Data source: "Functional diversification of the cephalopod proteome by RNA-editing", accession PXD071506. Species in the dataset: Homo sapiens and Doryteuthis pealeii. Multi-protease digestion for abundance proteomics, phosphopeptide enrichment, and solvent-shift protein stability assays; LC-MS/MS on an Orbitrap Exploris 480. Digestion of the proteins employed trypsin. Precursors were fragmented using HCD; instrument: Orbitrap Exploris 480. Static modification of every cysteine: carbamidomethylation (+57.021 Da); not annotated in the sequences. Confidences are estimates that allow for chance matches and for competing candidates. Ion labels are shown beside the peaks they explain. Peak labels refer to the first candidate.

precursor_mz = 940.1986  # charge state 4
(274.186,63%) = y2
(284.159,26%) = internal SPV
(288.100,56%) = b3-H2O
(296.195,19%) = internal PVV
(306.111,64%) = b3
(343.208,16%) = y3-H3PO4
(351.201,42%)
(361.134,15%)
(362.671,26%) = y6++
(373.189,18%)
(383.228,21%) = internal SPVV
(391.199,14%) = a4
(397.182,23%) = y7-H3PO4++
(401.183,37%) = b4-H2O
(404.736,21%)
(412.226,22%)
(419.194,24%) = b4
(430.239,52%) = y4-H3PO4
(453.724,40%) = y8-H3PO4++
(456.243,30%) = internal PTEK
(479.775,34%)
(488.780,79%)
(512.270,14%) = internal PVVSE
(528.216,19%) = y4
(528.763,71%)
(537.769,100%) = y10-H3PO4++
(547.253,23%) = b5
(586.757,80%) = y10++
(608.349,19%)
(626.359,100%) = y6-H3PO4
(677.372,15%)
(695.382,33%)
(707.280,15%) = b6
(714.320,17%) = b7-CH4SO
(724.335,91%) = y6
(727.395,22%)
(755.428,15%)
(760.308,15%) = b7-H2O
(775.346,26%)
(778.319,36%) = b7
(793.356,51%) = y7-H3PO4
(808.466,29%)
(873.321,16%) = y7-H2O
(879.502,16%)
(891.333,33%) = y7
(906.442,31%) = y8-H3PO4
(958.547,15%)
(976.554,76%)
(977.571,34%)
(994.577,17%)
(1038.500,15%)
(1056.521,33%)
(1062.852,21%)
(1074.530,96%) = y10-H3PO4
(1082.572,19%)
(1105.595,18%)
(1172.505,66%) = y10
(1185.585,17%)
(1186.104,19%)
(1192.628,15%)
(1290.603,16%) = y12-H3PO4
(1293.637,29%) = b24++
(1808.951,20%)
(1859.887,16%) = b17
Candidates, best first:
1) AM[+15.9949]SLQCAPTEKPLSDTIKSPVVSEPAIS[+79.9663]PVSS[+79.9663]VR (confidence 0.85)
Modifications: oxidation on M2, phosphorylation on S28 and phosphorylation on S32 | Molecular formula: C154H263N41O59P2S2 | Calculated monoisotopic mass: 3756.7756 Da | Mass error: -2.8 ppm | Matched intensity: 63% | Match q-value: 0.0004 | Order not fixed by the main ion series: A1-S3, P8-I17, K18-E24, P25-I27, P29-V30, S31-S32, V33-R34